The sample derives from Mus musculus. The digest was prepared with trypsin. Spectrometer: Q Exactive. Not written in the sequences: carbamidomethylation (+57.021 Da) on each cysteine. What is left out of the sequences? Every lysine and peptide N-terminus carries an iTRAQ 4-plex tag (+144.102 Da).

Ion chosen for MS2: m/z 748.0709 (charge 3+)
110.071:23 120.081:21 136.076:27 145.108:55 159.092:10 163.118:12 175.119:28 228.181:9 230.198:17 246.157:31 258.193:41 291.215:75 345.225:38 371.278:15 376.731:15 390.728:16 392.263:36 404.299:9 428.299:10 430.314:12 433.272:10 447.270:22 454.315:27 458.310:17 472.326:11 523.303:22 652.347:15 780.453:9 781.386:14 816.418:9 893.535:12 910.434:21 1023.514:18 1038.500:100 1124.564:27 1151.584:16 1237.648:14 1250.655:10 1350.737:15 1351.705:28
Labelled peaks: 120.081 [immonium F] | 136.076 [immonium Y] | 145.108 [intact tag] | 175.119 [y1] | 246.157 [y2] | 390.728 [b4++] | 447.270 [b5++] | 780.453 [b4] | 816.418 [y7] | 893.535 [b5]
Call: DKTFLLYEQAQEEIAR (90%)
Modified residues: only the fixed ones
Elemental formula: C95[13C]6H160N24[15N]2O31
Bond coverage: 5 of 15
Neutral mass: 2241.191 Da
Residues whose order the peaks leave open: D1-F4, L6-Q9, A10-I14